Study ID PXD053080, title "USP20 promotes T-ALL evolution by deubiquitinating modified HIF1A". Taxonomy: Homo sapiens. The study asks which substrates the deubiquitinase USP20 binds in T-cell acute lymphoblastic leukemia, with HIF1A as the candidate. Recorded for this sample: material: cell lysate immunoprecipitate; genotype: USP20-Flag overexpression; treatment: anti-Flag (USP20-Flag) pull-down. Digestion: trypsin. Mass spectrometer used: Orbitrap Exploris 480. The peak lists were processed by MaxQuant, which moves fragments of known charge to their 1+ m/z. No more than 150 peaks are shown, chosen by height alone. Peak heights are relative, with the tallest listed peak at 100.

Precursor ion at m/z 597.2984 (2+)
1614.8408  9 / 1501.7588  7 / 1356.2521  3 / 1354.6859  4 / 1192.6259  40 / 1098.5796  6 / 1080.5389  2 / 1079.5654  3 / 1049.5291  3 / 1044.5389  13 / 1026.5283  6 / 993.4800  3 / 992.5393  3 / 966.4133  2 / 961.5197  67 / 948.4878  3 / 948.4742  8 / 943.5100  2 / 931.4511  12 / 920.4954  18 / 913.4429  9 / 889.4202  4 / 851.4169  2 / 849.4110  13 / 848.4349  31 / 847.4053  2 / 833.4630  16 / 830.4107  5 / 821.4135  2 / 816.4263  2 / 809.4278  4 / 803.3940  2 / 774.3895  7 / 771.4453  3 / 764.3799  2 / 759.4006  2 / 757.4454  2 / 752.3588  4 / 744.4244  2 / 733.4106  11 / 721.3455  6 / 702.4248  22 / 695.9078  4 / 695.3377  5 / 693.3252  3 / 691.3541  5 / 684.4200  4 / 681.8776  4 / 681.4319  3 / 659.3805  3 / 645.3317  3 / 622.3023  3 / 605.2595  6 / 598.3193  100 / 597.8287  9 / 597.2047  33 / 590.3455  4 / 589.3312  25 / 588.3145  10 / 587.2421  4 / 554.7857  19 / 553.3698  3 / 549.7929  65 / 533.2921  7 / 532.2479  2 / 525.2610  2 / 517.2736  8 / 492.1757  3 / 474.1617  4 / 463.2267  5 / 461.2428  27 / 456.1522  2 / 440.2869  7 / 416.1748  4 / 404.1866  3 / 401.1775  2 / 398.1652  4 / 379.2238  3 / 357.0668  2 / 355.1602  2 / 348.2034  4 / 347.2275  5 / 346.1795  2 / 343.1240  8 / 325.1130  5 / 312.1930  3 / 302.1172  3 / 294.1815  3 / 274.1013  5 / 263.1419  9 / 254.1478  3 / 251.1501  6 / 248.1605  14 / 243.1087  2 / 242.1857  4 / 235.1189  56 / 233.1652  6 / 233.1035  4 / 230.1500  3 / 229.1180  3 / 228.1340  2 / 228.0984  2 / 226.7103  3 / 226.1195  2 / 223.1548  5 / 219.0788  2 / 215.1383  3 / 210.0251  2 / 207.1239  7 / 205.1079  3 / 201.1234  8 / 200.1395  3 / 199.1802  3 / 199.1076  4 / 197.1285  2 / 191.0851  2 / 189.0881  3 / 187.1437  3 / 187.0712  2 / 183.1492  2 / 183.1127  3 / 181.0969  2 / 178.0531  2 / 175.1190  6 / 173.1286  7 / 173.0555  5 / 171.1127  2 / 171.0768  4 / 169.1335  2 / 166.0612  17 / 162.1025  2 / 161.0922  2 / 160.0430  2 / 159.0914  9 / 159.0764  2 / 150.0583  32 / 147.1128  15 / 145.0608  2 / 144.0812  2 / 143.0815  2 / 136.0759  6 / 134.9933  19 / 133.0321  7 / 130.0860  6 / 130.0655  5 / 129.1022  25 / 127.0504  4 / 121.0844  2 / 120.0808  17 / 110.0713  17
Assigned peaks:
150.0583: y1
263.1419: y2
461.2428: y4
702.4248: y6
833.4630: y7
920.4954: y8
173.0555: b2
274.1013: b3
492.1757: b5
605.2595: b6
830.4107: b8
931.4511: b9
1044.5389: b10
346.1795: y3-18
343.1240: b4-18
474.1617: b5-18
913.4429: b9-18
1026.5283: b10-18
145.0608: a2
294.1815: internal PTL-18
312.1930: internal PTL
440.2869: internal LKPT
Proposed sequence: GDTSMLKPTLM [99%]
Modifications: none
Calculated mass: 1192.5832 Da
Explained intensity: 18%
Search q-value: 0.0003
Source protein: Fatty acid CoA ligase Acsl3 (ACSL3, O95573)
Species: Homo sapiens
Termini: one end was not made by the enzyme
Residues whose order the peaks leave open: G1-D2